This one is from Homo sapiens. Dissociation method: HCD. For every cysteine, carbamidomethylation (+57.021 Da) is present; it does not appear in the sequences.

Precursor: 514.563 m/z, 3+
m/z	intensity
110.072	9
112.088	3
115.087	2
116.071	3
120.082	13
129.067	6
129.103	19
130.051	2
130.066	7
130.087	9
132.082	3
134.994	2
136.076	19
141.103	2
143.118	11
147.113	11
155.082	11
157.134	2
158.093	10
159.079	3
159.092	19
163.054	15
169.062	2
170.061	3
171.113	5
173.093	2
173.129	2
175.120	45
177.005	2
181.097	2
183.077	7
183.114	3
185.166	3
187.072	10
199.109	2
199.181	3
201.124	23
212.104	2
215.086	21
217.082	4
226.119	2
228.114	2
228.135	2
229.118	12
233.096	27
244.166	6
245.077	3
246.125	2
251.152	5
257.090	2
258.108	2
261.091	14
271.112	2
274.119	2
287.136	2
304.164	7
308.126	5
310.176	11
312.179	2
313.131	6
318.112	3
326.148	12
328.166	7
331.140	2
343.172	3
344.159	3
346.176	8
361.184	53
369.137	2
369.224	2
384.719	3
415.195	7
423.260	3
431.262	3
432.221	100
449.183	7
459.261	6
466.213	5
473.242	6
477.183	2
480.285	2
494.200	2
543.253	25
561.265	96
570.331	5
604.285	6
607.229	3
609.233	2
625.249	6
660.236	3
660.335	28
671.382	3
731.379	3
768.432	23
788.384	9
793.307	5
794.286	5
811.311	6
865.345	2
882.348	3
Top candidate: WSGYMEGAVEAGER (99%)
Modifications: none
Molecular formula: C66H96N18O23S
Share of listed intensity explained: 66%
Cleavages seen: 12 of 13
Observed mass: 1540.667 Da
Fragment ions: 112.088 -> imm R-NH3; 129.067 -> internal-GA; 136.076 -> imm Y; 143.118 -> internal-AV-CO; 158.093 -> y1-NH3; 159.079 -> internal-EG-CO; 159.092 -> imm W; 169.062 -> internal-EG-H2O; 171.113 -> internal-AV; 175.120 -> y1; 181.097 -> y3++; 187.072 -> internal-EG; 201.124 -> internal-VE-CO; 228.135 -> internal-GAV; 229.118 -> internal-VE; 233.096 -> internal-ME-CO; 246.125 -> a2; 258.108 -> internal-EGA; 261.091 -> internal-ME; 274.119 -> b2; 287.136 -> y2-NH3; 304.164 -> y2; 308.126 -> internal-SGY; 313.131 -> b3-H2O; 318.112 -> internal-MEG; 331.140 -> b3; 343.172 -> y3-H2O; 344.159 -> y3-NH3; 361.184 -> y3; 415.195 -> y4-NH3; 432.221 -> y4; 466.213 -> a4; 494.200 -> b4; 543.253 -> y5-H2O; 561.265 -> y5; 607.229 -> b5-H2O; 625.249 -> b5; 660.335 -> y6; 731.379 -> y7; 788.384 -> y8; 793.307 -> b7-H2O; 811.311 -> b7; 882.348 -> b8